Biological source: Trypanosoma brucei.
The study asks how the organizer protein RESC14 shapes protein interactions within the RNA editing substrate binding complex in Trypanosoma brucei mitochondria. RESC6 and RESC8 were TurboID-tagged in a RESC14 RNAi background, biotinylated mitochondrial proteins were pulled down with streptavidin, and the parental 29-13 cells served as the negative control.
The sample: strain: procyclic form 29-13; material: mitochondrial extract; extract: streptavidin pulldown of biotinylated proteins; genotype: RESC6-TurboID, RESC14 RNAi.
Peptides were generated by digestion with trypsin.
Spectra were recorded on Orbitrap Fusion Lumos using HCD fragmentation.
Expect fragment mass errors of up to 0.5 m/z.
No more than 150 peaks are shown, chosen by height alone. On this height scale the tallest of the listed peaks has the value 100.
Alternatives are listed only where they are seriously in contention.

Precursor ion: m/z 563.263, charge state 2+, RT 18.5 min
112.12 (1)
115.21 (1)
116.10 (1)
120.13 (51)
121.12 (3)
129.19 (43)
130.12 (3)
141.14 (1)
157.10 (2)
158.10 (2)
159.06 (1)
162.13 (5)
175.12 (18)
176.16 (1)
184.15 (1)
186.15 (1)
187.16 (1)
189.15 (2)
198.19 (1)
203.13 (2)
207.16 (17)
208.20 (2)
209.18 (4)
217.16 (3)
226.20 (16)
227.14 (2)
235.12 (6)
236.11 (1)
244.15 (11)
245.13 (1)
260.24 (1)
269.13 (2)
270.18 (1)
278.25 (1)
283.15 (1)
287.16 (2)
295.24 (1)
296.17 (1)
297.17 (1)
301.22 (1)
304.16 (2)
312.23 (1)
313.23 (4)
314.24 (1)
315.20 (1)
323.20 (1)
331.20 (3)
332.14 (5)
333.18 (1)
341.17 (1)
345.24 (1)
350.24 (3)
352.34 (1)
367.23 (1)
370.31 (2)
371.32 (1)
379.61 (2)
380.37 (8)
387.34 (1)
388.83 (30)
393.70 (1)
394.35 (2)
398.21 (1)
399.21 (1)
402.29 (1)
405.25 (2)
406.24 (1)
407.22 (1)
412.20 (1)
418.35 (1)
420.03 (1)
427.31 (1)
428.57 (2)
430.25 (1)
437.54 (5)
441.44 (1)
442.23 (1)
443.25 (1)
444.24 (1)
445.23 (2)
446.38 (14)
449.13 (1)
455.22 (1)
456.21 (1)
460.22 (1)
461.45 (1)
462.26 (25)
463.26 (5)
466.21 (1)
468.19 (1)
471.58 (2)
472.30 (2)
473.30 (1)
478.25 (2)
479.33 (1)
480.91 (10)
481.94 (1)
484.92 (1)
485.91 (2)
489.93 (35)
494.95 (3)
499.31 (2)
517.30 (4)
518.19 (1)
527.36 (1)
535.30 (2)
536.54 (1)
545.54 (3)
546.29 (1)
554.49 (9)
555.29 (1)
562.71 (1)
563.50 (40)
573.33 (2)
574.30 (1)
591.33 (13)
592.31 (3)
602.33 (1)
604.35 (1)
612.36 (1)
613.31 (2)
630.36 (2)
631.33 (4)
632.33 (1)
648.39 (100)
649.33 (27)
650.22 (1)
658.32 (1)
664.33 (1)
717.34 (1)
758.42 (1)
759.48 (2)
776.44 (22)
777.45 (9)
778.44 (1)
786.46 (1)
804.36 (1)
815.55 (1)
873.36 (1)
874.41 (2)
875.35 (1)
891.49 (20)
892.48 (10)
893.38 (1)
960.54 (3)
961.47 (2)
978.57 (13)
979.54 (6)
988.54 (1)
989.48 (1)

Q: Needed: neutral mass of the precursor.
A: 1124.511 Da, which is the difference m/z − 1.00728 multiplied by 2.

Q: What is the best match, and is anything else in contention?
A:
1. FSDKGEGTER, 0.99

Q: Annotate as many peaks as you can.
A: 158.10 -> y1-17, 175.12 -> y1, 207.16 -> a2, 217.16 -> b2-18, 235.12 -> b2, 304.16 -> y2, 332.14 -> b3-18, 350.24 -> b3, 388.83 -> y7(2+), 405.25 -> y3, 406.24 -> y3 13C, 446.38 -> y8(2+), 462.26 -> y4, 463.26 -> y4 13C, 480.91 -> y9-18(2+), 489.93 -> y9(2+), 517.30 -> b5-18, 518.19 -> b5-18 13C, 535.30 -> b5, 554.49 -> precursor-18(2+), 591.33 -> y5, 592.31 -> y5 13C, 630.36 -> y6-18, 631.33 -> y6-17, 632.33 -> y6-17 13C, 648.39 -> y6, 649.33 -> y6 13C, 776.44 -> y7, 777.45 -> y7 13C, 874.41 -> y8-17, 875.35 -> y8-17 13C, 891.49 -> y8, 892.48 -> y8 13C, 960.54 -> y9-18, 978.57 -> y9, 979.54 -> y9 13C